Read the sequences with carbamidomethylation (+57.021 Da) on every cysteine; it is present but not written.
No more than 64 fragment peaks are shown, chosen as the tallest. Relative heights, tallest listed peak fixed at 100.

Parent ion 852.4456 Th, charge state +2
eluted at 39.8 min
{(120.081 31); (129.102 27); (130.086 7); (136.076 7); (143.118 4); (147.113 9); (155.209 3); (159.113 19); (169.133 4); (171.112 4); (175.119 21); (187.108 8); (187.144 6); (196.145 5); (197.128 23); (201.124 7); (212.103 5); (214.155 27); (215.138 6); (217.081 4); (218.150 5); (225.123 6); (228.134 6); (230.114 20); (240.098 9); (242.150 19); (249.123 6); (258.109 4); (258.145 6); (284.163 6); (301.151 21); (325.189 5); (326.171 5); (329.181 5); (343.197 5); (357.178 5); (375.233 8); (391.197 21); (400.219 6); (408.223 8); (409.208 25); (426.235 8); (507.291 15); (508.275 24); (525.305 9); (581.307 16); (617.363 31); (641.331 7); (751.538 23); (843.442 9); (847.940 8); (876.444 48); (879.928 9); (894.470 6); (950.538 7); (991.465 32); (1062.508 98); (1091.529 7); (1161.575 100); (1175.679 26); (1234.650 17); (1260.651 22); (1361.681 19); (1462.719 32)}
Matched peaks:
* 175.119 = y1
* 375.233 = y3
* 617.363 = y5
* 876.444 = y8
* 991.465 = y9
* 1062.508 = y10
* 1161.575 = y11
* 1260.651 = y12
* 1361.681 = y13
* 1462.719 = y14
* 242.150 = b2
* 343.197 = b3
* 225.123 = b2-NH3
* 325.189 = b3-H2O
* 326.171 = b3-NH3
* 426.235 = b4-H2O
* 525.305 = b5-H2O
* 214.155 = a2
* 843.442 = p-H2O²⁺
* 143.118 = internal-VA-CO
* 171.112 = internal-VA
* 187.144 = internal-LT-CO
* 197.128 = internal-LT-H2O
* 201.124 = internal-TV
* 215.138 = internal-LT
* 217.081 = internal-ES
Putative peptide: QLTTVVADSGDIESIR
Probability: 0.99
Theoretical neutral mass: 1702.8737 Da
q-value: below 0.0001
Precursor neutral mass: 1702.877 Da
Residues whose order the peaks leave open: Q1-L2, S9-D11, I12-E13, S14-I15

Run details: Protein cleavage by trypsin. Measured on Q Exactive HF (HCD).